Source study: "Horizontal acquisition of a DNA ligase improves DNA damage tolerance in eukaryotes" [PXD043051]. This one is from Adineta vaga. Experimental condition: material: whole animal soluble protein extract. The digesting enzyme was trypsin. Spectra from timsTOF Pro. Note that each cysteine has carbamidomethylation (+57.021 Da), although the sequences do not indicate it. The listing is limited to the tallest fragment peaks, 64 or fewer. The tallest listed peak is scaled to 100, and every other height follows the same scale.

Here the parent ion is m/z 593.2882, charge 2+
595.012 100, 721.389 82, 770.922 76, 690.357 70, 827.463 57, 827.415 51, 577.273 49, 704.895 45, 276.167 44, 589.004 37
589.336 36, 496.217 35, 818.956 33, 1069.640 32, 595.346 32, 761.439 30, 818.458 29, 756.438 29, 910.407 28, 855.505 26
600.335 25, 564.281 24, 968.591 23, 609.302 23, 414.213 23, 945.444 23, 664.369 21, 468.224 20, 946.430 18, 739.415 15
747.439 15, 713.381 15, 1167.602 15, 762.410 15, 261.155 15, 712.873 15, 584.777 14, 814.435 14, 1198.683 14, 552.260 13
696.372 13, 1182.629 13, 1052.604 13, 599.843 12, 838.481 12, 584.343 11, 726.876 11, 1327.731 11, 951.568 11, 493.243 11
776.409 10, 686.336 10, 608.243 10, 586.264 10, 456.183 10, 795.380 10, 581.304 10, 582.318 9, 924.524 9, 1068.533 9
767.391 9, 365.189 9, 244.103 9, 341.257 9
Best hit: DGSVHIWDTR
Posterior probability: 99%
Modified residues: none
Formula: C51H76N16O17
Precursor mass error: +3.7 ppm
Bonds covered: 5 of 9
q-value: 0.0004
Precursor neutral mass: 1184.562 Da
Annotation:
y(2) 276.17
y(6)++ 414.21
a(5) 468.22
b(5) 496.22
int(HIWD) 552.26
y(4) 577.27
a(6) 581.30
precursor-NH3++ 584.78
b(6) 609.30
y(5) 690.36
b(7) 795.38
y(6) 827.42
b(8) 910.41